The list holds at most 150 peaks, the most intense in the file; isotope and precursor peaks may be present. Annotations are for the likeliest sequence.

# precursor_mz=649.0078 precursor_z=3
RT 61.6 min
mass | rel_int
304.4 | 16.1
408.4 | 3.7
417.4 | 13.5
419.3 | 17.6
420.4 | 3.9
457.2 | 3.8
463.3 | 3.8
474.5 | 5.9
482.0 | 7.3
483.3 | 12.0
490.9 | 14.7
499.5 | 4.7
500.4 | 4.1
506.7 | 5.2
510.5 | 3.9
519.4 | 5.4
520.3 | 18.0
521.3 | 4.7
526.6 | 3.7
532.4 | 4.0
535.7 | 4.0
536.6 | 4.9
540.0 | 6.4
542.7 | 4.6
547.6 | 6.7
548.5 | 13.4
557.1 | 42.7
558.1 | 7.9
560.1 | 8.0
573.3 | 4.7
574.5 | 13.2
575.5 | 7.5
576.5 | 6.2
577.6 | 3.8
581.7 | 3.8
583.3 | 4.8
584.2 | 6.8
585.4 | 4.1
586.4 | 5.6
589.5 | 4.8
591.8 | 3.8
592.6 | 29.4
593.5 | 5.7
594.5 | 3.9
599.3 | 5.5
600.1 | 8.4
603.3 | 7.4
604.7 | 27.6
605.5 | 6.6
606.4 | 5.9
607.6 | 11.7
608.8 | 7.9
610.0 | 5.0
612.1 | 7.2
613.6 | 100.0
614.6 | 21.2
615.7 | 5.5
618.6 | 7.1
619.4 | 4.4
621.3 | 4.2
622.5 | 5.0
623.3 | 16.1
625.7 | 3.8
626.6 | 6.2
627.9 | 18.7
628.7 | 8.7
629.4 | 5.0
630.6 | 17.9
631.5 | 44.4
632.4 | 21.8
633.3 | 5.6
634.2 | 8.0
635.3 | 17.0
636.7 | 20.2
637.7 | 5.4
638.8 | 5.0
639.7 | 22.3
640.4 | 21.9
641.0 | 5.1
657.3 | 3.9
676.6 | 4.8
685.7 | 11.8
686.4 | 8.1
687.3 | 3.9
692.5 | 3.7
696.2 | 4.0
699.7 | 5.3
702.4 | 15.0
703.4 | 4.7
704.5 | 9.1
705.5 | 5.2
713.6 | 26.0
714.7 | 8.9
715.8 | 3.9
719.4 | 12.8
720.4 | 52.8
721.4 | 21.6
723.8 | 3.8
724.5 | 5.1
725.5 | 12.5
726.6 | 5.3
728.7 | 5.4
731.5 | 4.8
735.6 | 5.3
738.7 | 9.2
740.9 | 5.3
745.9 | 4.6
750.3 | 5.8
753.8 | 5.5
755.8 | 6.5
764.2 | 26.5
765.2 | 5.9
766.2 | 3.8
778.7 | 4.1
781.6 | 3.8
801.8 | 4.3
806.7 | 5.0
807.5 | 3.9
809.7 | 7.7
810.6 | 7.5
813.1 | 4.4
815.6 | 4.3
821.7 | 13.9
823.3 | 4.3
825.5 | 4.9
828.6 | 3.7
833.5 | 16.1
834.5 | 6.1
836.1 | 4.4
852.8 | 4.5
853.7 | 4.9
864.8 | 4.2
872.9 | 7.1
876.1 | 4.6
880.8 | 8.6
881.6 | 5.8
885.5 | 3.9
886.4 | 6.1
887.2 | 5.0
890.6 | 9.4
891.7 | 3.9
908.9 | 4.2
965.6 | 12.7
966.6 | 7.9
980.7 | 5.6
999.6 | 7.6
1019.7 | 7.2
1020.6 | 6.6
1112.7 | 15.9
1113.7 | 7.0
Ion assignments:
y2 304.4
y7^2+ 417.4
y3 419.3
y3 13C 420.4
b10^2+ 483.3
y8^2+ or y13-18^3+ 490.9
y4 520.3
y4 13C 521.3
b11^2+ 557.1
b12^2+ 613.6
y5-18 631.5
y6-18 702.4
b14-18^2+ 704.5
b14^2+ 713.6
y6 720.4
y6 13C 721.4
b15^2+ 764.2
b16^2+ 821.7
y7 833.5
b10 965.6
b10 13C 966.6
y8 980.7
b11 1112.7
b11 13C 1113.7
Peptide: AISVSHSGLLFIAETDER
Match confidence: very strong, 99%
Next best: none in contention
Chemical formula: C85H137N23O29
Calculated monoisotopic mass: 1943.9953 Da
Intensity explained: 37%
Bonds covered: 6 of 17
Measured neutral mass: 1944.002 Da

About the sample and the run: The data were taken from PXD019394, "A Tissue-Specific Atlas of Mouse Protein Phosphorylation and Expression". Material from Mus musculus was analysed. Recorded for this sample: run type: fraction series; material: brain; extract: whole proteome, in-gel tryptic digest; fraction: 2. Digestion of the proteins employed trypsin. MS/MS on LTQ Orbitrap, fragmentation by CID. Fragment masses are of low resolution, good to about 0.5 m/z.